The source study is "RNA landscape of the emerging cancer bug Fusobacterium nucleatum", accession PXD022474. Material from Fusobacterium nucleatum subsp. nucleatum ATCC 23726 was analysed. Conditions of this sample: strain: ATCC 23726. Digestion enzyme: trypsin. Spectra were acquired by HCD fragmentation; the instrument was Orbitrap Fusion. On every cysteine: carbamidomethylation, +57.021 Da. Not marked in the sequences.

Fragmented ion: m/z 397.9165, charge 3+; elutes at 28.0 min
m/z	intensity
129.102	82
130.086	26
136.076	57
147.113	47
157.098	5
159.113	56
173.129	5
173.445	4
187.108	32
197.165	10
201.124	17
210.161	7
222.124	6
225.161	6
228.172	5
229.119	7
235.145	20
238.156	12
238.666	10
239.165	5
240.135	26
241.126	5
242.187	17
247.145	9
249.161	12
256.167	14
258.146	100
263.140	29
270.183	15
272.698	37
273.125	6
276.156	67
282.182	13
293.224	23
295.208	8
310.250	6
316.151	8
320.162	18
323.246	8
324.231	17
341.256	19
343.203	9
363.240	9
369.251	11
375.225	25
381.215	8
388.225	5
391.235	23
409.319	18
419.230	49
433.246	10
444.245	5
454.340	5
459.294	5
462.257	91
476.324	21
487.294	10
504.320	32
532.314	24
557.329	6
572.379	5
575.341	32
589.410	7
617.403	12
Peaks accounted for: {"129.102": "y1-H2O", "130.086": "y1-NH3", "136.076": "immonium Y", "147.113": "y1", "159.113": "SV-CO internal", "173.129": "LS-CO internal", "187.108": "SV internal", "201.124": "LS internal", "225.161": "b2-NH3", "228.172": "KV internal", "229.119": "VE internal", "235.145": "VY-CO internal", "242.187": "b2", "258.146": "y2-H2O", "263.140": "VY internal", "276.156": "y2", "316.151": "SVE internal", "323.246": "b3-H2O", "324.231": "b3-NH3", "341.256": "b3", "375.225": "y3", "391.235": "KVY internal", "444.245": "y4-H2O", "462.257": "y4", "476.324": "a4", "487.294": "b4-NH3", "504.320": "b4", "557.329": "y5-H2O", "575.341": "y5", "589.410": "a5", "617.403": "b5"}
ID: IKVYILSVEK
Confidence in the match: 99%
Modifications: none; Molecular formula: C57H98N12O15; Error: +0.2 ppm; Share of listed intensity explained: 69%; Cleavages seen: 8 of 9; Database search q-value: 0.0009; From protein: Transcription termination/antitermination protein NusA (nusA, D5RDJ3); Location: 185-194; Species: Fusobacterium nucleatum; Observed mass: 1190.728 Da